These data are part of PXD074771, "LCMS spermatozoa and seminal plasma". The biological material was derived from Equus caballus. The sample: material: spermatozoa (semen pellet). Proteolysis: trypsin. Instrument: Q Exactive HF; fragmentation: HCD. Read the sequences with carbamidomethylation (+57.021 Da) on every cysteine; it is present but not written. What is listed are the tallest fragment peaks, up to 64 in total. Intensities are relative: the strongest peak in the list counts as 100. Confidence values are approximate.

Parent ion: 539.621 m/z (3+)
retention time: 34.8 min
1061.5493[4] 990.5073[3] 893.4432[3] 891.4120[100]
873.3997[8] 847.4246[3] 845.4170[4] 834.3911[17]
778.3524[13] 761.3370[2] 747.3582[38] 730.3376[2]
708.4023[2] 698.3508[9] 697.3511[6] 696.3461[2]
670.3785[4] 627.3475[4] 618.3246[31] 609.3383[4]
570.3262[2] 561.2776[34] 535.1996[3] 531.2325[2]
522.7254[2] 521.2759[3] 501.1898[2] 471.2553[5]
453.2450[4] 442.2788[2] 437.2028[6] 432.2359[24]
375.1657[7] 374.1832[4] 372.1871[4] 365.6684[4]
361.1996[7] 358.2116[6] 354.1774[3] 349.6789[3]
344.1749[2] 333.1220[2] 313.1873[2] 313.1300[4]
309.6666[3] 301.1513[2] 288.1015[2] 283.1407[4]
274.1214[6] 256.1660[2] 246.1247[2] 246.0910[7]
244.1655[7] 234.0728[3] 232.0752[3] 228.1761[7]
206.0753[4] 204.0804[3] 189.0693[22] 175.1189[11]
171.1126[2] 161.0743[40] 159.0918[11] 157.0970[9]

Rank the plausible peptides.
{"GVVGGSVAVLCPYNPK": "99%"}

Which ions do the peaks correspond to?
y5+: 618.3246
y6+: 778.3524
b2+: 157.0970
y2+: 244.1655
y3+: 358.2116
y9+: 1061.5493
b8+: 627.3475
b8-H2O+: 609.3383
y8+: 990.5073
y4+: 521.2759
y5++: 309.6666
y6-NH3+: 761.3370
b4+: 313.1873
b3+: 256.1660
y5-NH3++: 301.1513
b9-H2O+: 708.4023
Probable co-eluting peptide: GMGSWEAWR/2 at m/z 540.24, with y1+ 175.1189, b2+ 189.0693, b3+ 246.0910, b4+ 333.1220, y2+ 361.1996, y3+ 432.2359, y4+ 561.2776, y5+ 747.3582, y6+ 834.3911, y7+ 891.4120